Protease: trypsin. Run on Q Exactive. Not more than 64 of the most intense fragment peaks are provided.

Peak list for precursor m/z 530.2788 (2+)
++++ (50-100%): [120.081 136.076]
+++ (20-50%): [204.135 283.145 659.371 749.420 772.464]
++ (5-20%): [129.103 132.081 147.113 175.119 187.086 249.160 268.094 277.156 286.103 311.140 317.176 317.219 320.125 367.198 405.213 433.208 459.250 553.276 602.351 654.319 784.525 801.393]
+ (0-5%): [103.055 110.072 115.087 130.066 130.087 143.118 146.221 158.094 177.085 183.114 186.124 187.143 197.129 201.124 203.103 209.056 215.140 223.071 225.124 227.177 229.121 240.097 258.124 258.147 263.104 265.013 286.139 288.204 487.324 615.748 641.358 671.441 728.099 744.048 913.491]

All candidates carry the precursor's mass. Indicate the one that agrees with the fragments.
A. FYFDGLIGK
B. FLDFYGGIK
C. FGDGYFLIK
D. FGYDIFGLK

A fits best.

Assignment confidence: confident
Marked peaks: {"147.113": "y1", "204.135": "y2", "317.219": "y3", "487.324": "y5", "602.351": "y6", "749.420": "y7", "311.140": "b2", "129.103": "y1-H2O", "130.087": "y1-NH3", "186.124": "y2-H2O", "283.145": "a2", "227.177": "LI internal", "263.104": "FD internal", "286.139": "DGL internal", "320.125": "FDG internal", "433.208": "FDGL internal", "120.081": "Imm-F", "136.076": "Imm-Y"}